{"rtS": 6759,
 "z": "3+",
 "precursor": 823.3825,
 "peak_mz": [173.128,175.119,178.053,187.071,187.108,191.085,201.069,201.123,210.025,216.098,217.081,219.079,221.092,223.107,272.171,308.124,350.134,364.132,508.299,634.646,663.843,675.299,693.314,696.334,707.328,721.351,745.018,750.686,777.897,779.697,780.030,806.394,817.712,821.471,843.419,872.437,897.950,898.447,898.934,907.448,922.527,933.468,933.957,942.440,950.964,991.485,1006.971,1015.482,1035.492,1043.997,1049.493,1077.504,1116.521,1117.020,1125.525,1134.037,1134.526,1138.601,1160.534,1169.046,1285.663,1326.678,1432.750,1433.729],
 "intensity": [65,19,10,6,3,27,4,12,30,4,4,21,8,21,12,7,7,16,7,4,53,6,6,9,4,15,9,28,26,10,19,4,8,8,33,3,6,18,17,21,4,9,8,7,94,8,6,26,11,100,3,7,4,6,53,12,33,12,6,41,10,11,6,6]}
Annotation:
175.119,y1
187.071,int GE
191.085,a2
201.069,b2-H2O
216.098,int SQ
217.081,int ES
219.079,b2
221.092,int YG
308.124,int SYG
350.134,int YGE
364.132,b3-H2O
663.843,y10(2+)
696.334,y17(3+)
721.351,y11(2+)
750.686,y18(3+)
777.897,y12(2+)
779.697,y19(3+)
780.030,y19(3+) isotope
843.419,y13(2+)
898.447,y14-H2O(2+)
898.934,y14-NH3(2+)
907.448,y14(2+)
950.964,y15(2+)
1006.971,y16-NH3(2+)
1015.482,y16(2+)
1043.997,y17(2+)
1116.521,y18-H2O(2+)
1117.020,y18-NH3(2+)
1125.525,y18(2+)
1160.534,y19-NH3(2+)
1169.046,y19(2+)
1326.678,y10
Ranked matches:
* MSYGESQMLDKAFYEEEVRR - 0.99
Modified residues: none | Molecular formula: C106H162N28O36S2 | Calculated monoisotopic mass: 2467.1148 Da | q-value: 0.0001 | Order taken from the database: K11-R19
Apparently also in the isolation window: TVGGGDDAFNTFFSETGAGKHVPR (3+), giving b2 201.123, y2 272.171, y4 508.299, y8 821.471, y9 922.527, y11 1138.601, y12 1285.663

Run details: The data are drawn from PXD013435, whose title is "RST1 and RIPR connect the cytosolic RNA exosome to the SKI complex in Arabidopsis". The sample was prepared from Arabidopsis thaliana. Sample details: strain: Col-0; material: flower buds. Peptides were generated by digestion with trypsin. Data acquired on Q Exactive.